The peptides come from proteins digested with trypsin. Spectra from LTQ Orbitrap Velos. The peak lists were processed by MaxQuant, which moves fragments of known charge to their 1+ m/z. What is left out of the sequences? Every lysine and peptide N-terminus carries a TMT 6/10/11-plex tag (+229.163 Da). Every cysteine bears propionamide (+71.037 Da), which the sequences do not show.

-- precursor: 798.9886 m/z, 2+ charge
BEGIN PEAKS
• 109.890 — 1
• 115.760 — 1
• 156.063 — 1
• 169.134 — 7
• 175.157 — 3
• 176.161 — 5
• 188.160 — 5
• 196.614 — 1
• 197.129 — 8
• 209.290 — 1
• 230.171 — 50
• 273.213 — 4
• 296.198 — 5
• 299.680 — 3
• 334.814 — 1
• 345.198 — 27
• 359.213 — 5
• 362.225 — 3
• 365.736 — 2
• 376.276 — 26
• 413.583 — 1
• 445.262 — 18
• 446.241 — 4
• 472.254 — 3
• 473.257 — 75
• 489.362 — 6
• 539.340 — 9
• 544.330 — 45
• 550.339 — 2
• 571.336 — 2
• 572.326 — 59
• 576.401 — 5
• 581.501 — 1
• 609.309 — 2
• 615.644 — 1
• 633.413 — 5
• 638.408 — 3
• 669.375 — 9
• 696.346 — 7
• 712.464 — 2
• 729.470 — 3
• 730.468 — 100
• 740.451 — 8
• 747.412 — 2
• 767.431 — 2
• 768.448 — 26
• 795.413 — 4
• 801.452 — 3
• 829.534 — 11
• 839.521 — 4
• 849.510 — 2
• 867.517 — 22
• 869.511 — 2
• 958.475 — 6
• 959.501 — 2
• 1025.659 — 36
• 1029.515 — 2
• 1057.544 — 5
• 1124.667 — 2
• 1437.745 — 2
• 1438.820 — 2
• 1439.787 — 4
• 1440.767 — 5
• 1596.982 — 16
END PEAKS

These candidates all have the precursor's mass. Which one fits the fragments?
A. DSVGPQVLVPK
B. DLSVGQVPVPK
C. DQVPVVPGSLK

Selected: C, DQVPVVPGSLK. How many b and y ions does each candidate match? 3 for A, 3 for B and 13 for C.

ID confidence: very strong
Annotated peaks: y1 at 376.276, y2 at 489.362, y4 at 633.413, y5 at 730.468, y5(2+) at 365.736, y6 at 829.534, y8 at 1025.659, b1 at 345.198, b2 at 473.257, b3 at 572.326, b4 at 669.375, b5 at 768.448, b6 at 867.517, y5-H2O at 712.464, b6-H2O at 849.510, a2 at 445.262, a3 at 544.330, a5 at 740.451, a6 at 839.521, precursor at 1596.982, int VP-CO at 169.134, int VP at 197.129, int VPV at 296.198, intact tag at 230.171